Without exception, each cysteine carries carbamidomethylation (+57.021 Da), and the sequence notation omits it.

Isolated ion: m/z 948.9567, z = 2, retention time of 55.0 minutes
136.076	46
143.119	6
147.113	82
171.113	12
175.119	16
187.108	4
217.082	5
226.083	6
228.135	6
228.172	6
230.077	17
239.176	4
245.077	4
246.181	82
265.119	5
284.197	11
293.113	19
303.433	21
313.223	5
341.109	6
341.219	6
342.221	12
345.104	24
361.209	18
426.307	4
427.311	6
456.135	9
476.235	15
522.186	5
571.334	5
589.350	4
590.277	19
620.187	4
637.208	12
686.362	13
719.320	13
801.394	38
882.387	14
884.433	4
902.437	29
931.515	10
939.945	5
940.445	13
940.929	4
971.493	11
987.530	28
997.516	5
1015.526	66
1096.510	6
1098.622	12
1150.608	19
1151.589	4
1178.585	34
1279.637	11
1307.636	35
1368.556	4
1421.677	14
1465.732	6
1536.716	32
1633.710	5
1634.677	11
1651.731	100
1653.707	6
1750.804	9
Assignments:
136.076  Imm-Y
143.119  a2
147.113  y1
171.113  b2
217.082  DT internal
228.172  y2-18
230.077  ND internal
246.181  y2
265.119  YE-28 internal
284.197  b3
293.113  YE internal
345.104  NDD internal
361.209  y3
476.235  y4
522.186  YEND internal
571.334  b5
590.277  y5
686.362  b6
719.320  y6
801.394  b7
882.387  y7
884.433  b8-18
902.437  b8
939.945  precursor-18^2
940.445  precursor-17^2
987.530  a9
997.516  b9-18
1015.526  b9
1096.510  y9
1178.585  b10
1279.637  a11
1307.636  b11
1421.677  b12
1536.716  b13
1633.710  b14-18
1651.731  b14
1750.804  b15
Peptide candidates:
* LGLMRDDTIYENDDVK (0.99)
Mods: none
Error: +2.8 ppm
Intensity explained: 80%
Backbone bonds with an ion: 13 of 15
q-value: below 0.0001
Species: Felis catus
Neutral mass: 1895.899 Da
Order not fixed by the main ion series: L1-G2, M4-R5

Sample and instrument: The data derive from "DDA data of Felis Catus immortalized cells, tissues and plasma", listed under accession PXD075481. The sample originates from Felis catus. The sample: material: brain tissue; health: healthy. The digestion used trypsin. Measured on Q Exactive HF (HCD).